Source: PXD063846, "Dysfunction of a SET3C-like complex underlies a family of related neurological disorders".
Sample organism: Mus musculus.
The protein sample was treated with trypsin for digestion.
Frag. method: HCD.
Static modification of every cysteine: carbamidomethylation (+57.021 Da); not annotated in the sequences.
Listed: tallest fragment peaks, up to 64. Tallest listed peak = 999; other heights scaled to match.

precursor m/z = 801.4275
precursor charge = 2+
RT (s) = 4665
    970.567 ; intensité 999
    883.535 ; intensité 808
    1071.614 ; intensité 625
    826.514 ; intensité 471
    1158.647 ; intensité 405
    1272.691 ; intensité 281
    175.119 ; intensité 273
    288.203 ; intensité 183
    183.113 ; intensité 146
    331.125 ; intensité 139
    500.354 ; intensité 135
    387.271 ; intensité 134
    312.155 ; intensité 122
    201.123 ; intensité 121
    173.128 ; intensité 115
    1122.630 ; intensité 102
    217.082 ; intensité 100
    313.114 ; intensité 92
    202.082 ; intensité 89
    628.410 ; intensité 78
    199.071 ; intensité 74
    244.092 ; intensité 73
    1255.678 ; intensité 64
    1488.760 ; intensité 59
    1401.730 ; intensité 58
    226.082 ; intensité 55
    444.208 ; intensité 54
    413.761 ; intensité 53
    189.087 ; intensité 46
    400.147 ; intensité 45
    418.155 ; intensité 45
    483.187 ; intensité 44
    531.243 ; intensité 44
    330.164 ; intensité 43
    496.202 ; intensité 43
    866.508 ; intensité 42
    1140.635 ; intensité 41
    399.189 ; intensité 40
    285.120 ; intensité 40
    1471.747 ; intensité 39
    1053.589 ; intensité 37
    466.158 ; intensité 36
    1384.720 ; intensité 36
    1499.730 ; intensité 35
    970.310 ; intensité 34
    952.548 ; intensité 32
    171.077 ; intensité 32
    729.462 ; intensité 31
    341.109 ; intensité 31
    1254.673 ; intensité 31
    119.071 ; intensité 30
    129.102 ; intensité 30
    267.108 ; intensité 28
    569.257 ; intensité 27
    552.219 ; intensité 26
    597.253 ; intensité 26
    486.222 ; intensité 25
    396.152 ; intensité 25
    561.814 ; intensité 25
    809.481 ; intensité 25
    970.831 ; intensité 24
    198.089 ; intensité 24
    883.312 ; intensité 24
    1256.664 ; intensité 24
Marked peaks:
m/z 175.119: y1
m/z 288.203: y2
m/z 387.271: y3
m/z 500.354: y4
m/z 628.410: y5
m/z 729.462: y6
m/z 826.514: y7
m/z 413.761: y7++
m/z 883.535: y8
m/z 970.567: y9
m/z 1071.614: y10
m/z 1158.647: y11
m/z 1272.691: y12
m/z 1401.730: y13
m/z 1488.760: y14
m/z 201.123: b2
m/z 330.164: b3
m/z 444.208: b4
m/z 531.243: b5
m/z 809.481: y7-NH3
m/z 866.508: y8-NH3
m/z 952.548: y9-H2O
m/z 1140.635: y11-H2O
m/z 1254.673: y12-H2O
m/z 1471.747: y14-NH3
m/z 183.113: b2-H2O
m/z 312.155: b3-H2O
m/z 173.128: a2
m/z 171.077: internal-ST-H2O
m/z 189.087: internal-ST
m/z 199.071: internal-SE-H2O
m/z 202.082: internal-NS
m/z 217.082: internal-SE
m/z 226.082: internal-EN-H2O
m/z 244.092: internal-EN
m/z 313.114: internal-SEN-H2O
m/z 331.125: internal-SEN
m/z 418.155: internal-SENS
Ranked matches:
* LSENSTSGPTQLVLR 99%
Monoisotopic mass: 1600.8420 Da | Precursor error: -1.0 ppm | Backbone bonds with an ion: 14 of 14 | Protein match: F-box-like/WD repeat-containing protein TBL1XR1 (Tbl1xr1, Q8BHJ5) | Location: 198-212 | Organism: Mus musculus | Precursor neutral mass: 1600.840 Da | Peptide ends: one end was not made by the enzyme